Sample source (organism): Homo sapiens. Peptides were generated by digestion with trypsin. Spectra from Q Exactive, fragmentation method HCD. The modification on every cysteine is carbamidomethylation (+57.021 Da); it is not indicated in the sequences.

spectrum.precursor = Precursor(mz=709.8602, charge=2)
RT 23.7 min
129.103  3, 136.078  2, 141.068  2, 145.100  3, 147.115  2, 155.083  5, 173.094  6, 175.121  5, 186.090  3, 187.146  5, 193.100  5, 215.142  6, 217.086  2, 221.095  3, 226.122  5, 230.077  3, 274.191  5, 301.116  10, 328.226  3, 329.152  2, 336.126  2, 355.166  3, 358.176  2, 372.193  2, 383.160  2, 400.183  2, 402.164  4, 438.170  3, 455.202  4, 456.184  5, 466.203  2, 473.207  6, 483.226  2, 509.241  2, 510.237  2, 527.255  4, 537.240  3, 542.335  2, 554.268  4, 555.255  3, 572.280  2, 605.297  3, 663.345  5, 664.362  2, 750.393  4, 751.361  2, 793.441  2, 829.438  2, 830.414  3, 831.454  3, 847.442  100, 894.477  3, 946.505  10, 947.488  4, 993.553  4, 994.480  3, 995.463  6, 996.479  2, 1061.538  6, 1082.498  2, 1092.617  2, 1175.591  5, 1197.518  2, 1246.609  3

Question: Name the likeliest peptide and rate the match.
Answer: ATANDVPSPYEVR [high, 99%]

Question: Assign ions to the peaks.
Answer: 136.078 Y immonium | 145.100 a2 | 155.083 b2-H2O | 173.094 b2 | 175.121 y1 | 186.090 int. AN | 226.122 b3-H2O | 274.191 y2 | 301.116 int. AND | 329.152 int. NDV | 358.176 b4 | 402.164 int. TAND | 455.202 b5-H2O | 456.184 b5-NH3 | 473.207 b5 | 554.268 b6-H2O | 555.255 b6-NH3 | 572.280 b6 | 663.345 y5 | 750.393 y6 | 829.438 y7-H2O | 830.414 y7-NH3 | 847.442 y7 | 946.505 y8 | 1061.538 y9 | 1175.591 y10 | 1246.609 y11

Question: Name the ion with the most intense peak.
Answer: Identity of m/z 847.442: y7 - the last 7 residues (PSPYEVR), charge 1+.

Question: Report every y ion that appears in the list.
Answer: y1, y2, y5, y6, y7, y8, y9, y10 and y11.

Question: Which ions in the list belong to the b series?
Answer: b2, b4, b5 and b6.

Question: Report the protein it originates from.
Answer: Protein disulfide-isomerase A3 (PDIA3, P30101), residues 436 to 448.